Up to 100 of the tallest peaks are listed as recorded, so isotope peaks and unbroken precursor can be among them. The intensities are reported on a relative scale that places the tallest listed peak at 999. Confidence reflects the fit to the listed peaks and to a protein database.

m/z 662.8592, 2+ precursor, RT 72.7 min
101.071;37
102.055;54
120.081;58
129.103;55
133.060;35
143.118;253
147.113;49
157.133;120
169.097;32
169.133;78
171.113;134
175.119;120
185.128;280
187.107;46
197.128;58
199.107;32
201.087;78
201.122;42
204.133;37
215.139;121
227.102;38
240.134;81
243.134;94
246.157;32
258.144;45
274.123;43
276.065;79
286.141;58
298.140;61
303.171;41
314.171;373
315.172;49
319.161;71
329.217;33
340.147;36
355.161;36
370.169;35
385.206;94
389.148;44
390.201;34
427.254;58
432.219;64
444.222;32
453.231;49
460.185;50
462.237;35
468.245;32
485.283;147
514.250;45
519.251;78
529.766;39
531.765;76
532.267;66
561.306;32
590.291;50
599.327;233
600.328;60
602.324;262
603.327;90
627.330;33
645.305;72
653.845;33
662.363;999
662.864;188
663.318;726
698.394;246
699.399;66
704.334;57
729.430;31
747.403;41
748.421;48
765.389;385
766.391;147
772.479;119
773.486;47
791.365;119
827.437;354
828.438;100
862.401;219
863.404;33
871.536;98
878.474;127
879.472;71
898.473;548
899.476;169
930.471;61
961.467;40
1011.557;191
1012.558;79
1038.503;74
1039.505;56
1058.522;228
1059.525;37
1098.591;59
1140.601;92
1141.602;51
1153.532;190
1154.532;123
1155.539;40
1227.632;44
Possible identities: {"IAELAEVNPAAAR": "90%"}
PTMs: none
Calculated mass: 1323.7147 Da
Mass error: -8.2 ppm
Cleavages seen: 9 of 12
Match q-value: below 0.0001
Order not shown by the fragments: I1-A2, P9-A11
Peak assignments:
102.055 immonium E
157.133 a2
175.119 y1
185.128 b2
240.134 int PAA
246.157 y2
314.171 b3
315.172 b3 M+1
385.206 int AELA
427.254 b4
485.283 y5
599.327 y6
600.328 y6 M+1
627.330 b6
662.864 prec 2+
698.394 y7
699.399 y7 M+1
827.437 y8
828.438 y8 M+1
898.473 y9
899.476 y9 M+1
1011.557 y10
1012.558 y10 M+1
1140.601 y11
1141.602 y11 M+1
Probably co-isolated: VSAVGFGPSQPVASNASEAGR/3 at m/z 663.33, with b2 187.107, b3 258.144, y4 432.219, y5 519.251, b6 561.306, y6 590.291, y7 704.334, y8 791.365, y9 862.401, b10 930.471, y10 961.467, y11 1058.522

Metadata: Protease for the digest: trypsin. How were the spectra acquired? On Orbitrap Exploris 480, using HCD.